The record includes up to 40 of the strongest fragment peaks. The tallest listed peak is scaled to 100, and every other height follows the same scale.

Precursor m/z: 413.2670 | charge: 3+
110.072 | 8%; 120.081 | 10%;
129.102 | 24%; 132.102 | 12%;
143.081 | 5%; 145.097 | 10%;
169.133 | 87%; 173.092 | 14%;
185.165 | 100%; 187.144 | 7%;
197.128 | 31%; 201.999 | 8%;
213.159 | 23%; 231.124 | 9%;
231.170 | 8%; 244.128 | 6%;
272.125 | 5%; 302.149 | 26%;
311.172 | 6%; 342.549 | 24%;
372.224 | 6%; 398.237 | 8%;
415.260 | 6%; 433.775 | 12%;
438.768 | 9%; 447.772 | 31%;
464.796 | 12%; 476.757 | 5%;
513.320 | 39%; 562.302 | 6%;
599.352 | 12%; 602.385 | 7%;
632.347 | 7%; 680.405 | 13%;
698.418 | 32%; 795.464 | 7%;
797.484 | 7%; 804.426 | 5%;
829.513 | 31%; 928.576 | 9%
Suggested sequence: VLPVGGIKDKVL [0.99]
Mods: none
Precursor mass error: -1.1 ppm
Cleavages seen: 6 of 11
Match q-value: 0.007
From protein: Lon protease homolog 2, peroxisomal (LONP2, Q86WA8)
Position in protein: 777-788
Observed mass: 1236.779 Da
Interpreted peaks: 132.102 is y1, 185.165 is a2, 213.159 is b2, 231.170 is y2, 311.172 is PVGG internal, 342.549 is y10+++, 372.224 is KDK internal, 415.260 is y8++, 464.796 is y9++, 513.320 is y10++, 602.385 is y5, 829.513 is y8, 928.576 is y9

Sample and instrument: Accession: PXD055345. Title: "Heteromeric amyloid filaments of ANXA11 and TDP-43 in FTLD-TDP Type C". Species sampled: Homo sapiens. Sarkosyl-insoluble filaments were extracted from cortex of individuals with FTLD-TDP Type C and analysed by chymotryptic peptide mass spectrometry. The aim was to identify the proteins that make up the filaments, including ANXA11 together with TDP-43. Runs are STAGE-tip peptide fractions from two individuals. The sample: material: prefrontal cortex, sarkosyl-insoluble filament extract; clinical group: FTLD-TDP type C; extract: sarkosyl-insoluble, chymotrypsin digest; fraction: 1. enzyme=chymotrypsin. These are HCD spectra acquired on Q Exactive Plus.